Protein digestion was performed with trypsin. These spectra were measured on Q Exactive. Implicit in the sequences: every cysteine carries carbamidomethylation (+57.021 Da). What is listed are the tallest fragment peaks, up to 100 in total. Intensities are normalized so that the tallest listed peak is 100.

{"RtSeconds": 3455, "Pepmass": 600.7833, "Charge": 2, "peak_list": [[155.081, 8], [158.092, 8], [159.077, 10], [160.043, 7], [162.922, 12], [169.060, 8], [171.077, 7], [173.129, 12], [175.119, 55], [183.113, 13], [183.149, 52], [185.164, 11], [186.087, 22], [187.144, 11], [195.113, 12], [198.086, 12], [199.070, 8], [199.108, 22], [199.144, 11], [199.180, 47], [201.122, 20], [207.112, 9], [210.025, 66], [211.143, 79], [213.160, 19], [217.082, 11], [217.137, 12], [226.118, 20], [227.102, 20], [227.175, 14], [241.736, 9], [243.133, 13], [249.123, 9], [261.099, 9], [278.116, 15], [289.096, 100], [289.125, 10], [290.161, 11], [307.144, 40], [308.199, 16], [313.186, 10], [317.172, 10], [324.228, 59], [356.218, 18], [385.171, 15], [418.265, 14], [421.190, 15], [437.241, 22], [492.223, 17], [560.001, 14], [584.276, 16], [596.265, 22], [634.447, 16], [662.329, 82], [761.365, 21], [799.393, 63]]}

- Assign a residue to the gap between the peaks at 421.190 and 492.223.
  The spacing of 71.033 matches alanine (A), whose residue mass is 71.037.

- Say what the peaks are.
  307.144 = y2 +CK, 421.190 = y3 +N, 492.223 = y4 +A, 662.329 = y6 +GL, 799.393 = y7 +H, 289.096 = b3 +AGC, 596.265 = b6 +IHG, 261.099 = a3

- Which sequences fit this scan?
  AGCIHGLANCK, very strong

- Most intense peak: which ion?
  m/z 289.096 corresponds to b3, i.e. the first 3 residues (AGC), charge 1+.

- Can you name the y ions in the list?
  y2, y3, y4, y6 and y7.

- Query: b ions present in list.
  b3 and b6.

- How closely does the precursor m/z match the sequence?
  The calculated m/z equals 600.7843; accordingly, the error equals -1.6 ppm.